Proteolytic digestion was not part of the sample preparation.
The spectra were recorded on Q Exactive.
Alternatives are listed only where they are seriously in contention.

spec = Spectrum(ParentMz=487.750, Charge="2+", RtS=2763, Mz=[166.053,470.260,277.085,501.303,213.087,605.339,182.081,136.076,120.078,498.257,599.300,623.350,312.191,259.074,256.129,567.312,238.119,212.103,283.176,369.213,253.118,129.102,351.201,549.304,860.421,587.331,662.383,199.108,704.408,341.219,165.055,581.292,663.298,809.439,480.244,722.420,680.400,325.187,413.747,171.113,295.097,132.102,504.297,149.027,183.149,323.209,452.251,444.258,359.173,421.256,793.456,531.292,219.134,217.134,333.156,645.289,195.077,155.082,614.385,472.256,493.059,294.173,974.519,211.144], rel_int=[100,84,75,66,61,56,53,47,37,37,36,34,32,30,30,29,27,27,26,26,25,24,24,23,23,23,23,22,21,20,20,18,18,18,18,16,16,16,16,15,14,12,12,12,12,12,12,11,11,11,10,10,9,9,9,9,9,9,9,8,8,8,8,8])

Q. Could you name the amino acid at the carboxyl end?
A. Methionine, written M.

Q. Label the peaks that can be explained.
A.
- 166.053: y1
- 277.085: y2-18
- 498.257: internal PGTIE
- 599.300: y6-64
- 312.191: b3
- 256.129: internal PGT
- 567.312: b6
- 238.119: internal PGT-18
- 369.213: internal IPGT
- 549.304: b6-18
- 662.383: b7-18
- 199.108: b2
- 663.298: y6
- 809.439: b8
- 680.400: b7
- 171.113: a2
- 295.097: y2
- 645.289: y6-18

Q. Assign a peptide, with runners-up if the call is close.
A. TPIPGTIEM(+15.99)
Est. probability: 99%
Looks chimeric with: FPNIPGKSL (2+, m/z 486.78): y1 132.102, y2 219.134, b3 359.173, b4 472.256, y5 501.303, y6 614.385